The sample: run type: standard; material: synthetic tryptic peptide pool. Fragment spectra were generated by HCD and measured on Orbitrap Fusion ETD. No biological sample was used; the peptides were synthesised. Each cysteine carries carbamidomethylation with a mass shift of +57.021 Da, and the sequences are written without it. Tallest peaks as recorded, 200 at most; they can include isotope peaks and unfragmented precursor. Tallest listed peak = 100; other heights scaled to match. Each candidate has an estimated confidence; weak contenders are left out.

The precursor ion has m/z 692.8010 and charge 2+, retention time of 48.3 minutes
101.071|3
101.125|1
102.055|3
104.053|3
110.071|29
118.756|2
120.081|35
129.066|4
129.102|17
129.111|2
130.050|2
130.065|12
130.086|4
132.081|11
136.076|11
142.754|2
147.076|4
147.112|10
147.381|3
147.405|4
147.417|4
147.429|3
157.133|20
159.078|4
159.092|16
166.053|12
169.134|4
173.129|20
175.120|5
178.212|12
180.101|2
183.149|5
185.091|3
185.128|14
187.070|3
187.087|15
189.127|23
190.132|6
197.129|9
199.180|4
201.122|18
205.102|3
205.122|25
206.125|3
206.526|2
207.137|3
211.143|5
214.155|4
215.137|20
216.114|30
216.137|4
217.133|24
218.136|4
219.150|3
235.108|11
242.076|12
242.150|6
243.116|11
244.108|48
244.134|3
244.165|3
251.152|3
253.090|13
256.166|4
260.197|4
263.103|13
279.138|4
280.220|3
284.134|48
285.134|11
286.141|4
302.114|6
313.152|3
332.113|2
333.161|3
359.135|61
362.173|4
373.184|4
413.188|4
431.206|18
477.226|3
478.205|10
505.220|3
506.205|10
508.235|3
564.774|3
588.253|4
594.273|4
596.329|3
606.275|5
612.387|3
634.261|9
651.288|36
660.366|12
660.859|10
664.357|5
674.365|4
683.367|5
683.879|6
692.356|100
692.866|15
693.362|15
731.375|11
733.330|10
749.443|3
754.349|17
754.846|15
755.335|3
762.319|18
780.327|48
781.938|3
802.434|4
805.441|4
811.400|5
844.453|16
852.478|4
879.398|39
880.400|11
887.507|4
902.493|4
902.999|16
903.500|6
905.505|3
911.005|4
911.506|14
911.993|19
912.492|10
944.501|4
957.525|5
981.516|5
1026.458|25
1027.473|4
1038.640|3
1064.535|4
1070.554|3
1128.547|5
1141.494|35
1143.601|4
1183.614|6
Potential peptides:
* GWDFVEGYFHQ - firm
Elemental formula: C67H81N15O18
Theoretical neutral mass: 1383.5884 Da
Error: -0.7 ppm
Matched intensity: 43%
Stretches of unproven order: G1-W2
Explained peaks:
  359.14 b3
  284.13 y2
  244.11 b2
  780.33 y6
  879.40 y7
  651.29 y5
  120.08 immonium F
  1141.49 y9
  216.11 a2
  110.07 immonium H
  1026.46 y8
  431.21 y3
  762.32 y6-H2O
  159.09 immonium W
  263.10 int DF
  235.11 int DF-CO
  880.40 y7 M+1
  136.08 immonium Y
  285.13 int FH
  478.21 a4
  506.21 b4
  634.26 y5-NH3
  302.11 int WD
  413.19 y3-H2O
  129.07 y1-H2O
  286.14 int VEG
  159.08 int EG-CO
  1027.47 y8 M+1
  147.08 y1
  594.27 y4
  362.17 int DFV
  187.07 int EG
  102.06 immonium E
  505.22 y8-NH3++
  101.07 immonium Q
  130.05 y1-NH3